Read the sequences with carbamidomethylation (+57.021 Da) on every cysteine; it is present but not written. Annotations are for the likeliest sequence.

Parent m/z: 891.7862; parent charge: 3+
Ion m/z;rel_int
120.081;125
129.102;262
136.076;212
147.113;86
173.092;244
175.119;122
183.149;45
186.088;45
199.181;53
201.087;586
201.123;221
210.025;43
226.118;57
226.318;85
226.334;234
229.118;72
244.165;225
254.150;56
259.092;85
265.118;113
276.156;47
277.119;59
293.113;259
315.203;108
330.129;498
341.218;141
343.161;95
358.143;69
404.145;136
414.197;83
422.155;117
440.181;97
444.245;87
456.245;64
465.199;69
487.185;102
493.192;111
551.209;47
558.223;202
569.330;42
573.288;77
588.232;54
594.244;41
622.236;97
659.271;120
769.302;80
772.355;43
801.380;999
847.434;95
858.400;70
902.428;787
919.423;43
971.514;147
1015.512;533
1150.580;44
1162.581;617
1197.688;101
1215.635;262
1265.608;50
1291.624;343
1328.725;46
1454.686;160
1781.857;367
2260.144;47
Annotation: {"y(1)+ +R": 175.12, "y(8)+": 971.51, "y(10)+ +PF": 1215.64, "y(11)+ +L": 1328.73, "y(20)+": 2260.14, "b(2)+ +DI": 229.12, "b(3)+ +N": 343.16, "b(4)+ +A": 414.20, "a(2)+": 201.12, "Imm-F": 120.08, "Imm-Y": 136.08}
Ranking: {"DINAYNGAAPTEKLPFPIIDDKDR": "90%"}
Modified residues: none
Molecular formula: C119H185N31O39
Matched intensity: 13%
Bonds covered: 7 of 23
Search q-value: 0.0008
Observed mass: 2672.337 Da
Stretches of unproven order: D1-I2, Y5-K13, P15-F16, P17-D23
Probable co-eluting peptide: AEEYEFLTPMEEAPK (2+, m/z 892.41): y(1)+ 147.11, b(2)+ 201.09, y(2)+ 244.17, y(3)+ 315.20, b(3)+ 330.13, y(4)+ 444.25, b(4)+ 493.19, y(5)+ 573.29, b(5)+ 622.24, b(6)+ 769.30, y(7)+ 801.38, y(8)+ 902.43, y(9)+ 1015.51, y(10)+ 1162.58, y(11)+ 1291.62, y(12)+ 1454.69

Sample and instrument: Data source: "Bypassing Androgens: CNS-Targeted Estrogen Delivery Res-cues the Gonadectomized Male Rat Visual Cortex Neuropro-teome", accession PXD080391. Organism of origin: Rattus norvegicus. The study asks how androgen deprivation by orchiectomy changes the visual cortex proteome of male Brown Norway rats. It also tests whether brain-targeted estradiol delivery from DHED prodrug eye drops reverses these changes. The discovery comparison is intact (naive) versus orchiectomized rats, n=5 each; a second set compares orchiectomized rats given DHED or vehicle eye drops for 21 days. Peptides were generated by digestion with trypsin. The mass spectrometer used for acquisition was Orbitrap Exploris 480.